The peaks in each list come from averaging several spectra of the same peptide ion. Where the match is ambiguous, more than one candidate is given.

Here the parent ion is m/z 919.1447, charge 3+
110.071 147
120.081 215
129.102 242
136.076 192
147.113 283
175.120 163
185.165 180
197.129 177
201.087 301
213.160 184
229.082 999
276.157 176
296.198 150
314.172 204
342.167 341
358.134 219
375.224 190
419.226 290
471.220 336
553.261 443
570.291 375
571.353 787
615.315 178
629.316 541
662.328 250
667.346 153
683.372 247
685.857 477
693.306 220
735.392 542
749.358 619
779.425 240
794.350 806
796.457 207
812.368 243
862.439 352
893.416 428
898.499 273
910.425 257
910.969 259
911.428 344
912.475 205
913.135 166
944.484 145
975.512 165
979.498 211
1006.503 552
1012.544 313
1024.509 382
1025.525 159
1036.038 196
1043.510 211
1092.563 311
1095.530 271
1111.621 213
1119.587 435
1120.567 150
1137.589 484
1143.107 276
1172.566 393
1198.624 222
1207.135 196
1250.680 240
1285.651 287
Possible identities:
- [+43.0058]-DAIQTLIAHDHLVIC[+57.0215]NGGGGVPVVEK (almost certain, 99%)
PTMs: carbamylation on the N-terminus and carbamidomethylation on C15 | Monoisotopic mass: 2754.4123 Da
Assignments: 1172.566 [y12], 471.220 [b4], 1012.544 [y11], 1285.651 [y13], 147.113 [y1], 1143.107 [y22++], 898.499 [y10], 129.102 [y1-H2O], 1198.624 [y23-NH3++], 979.498 [y19++], 1043.510 [b20++], 1207.135 [y23++], 1036.038 [y20++], 375.224 [y3], 276.157 [y2], 913.135 [prec-H2O+++], 667.346 [b6-H2O], 296.198 [int VPV], 110.071 [immonium H]

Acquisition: Sample origin: Escherichia coli. MS2 fragmentation method: HCD.